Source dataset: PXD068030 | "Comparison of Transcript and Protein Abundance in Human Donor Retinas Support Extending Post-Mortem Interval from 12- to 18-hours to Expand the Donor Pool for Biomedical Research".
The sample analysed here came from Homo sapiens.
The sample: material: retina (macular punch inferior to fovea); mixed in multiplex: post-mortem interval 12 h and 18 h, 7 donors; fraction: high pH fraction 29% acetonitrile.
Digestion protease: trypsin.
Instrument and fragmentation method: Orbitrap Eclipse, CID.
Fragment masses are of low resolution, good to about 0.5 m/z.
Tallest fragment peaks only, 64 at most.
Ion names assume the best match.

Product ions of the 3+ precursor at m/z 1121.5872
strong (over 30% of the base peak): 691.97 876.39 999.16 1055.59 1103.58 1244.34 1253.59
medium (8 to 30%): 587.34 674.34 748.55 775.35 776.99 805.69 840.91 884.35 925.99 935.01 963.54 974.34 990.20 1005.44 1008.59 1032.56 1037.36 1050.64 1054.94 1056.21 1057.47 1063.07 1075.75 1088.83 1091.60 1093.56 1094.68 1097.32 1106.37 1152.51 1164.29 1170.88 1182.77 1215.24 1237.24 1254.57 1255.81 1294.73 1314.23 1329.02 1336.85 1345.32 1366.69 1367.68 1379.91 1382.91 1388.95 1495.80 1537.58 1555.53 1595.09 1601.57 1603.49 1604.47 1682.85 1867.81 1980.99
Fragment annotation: b8²⁺ = 691.97; b15²⁺ = 999.16; y11 = 1253.59; b19²⁺ = 1244.34; b16²⁺ = 1055.59; y8 = 876.39; y10 = 1152.51; y9 = 1005.44; y12 = 1366.69; b22-H2O²⁺ = 1379.91; b15-H2O²⁺ = 990.20; b22²⁺ = 1388.95; y5 = 587.34; b26²⁺ = 1595.09; y15 = 1682.85; b11²⁺ = 805.69; y11 13C = 1254.57; y6 = 674.34; b17-H2O²⁺ = 1097.32; b18-H2O²⁺ = 1170.88; b4 = 1008.59; b10²⁺ = 776.99; b20²⁺ = 1294.73; b9 = 1495.80; y7 = 775.35; y18 = 1867.81; b17²⁺ = 1106.37; b21²⁺ = 1345.32; b25²⁺ = 1537.58; y12 13C = 1367.68; b8 = 1382.91; y19 = 1980.99
Likeliest peptide: [TMTpro]-K[TMTpro]GTLGAMDLGGASTQITFETTSPAEDR
Probability: 0.99
Competing matches: none
Theoretical neutral mass: 3361.7321 Da
Cleavages seen: 16 of 26
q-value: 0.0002
From protein: Ectonucleoside triphosphate diphosphohydrolase 2 (ENTPD2, Q9Y5L3)
Residues: 194-220
Organism: Homo sapiens
Neutral mass: 3361.740 Da
Residues the ladder does not order: K1-L4, G5-D8, S13-Q15, P23-E25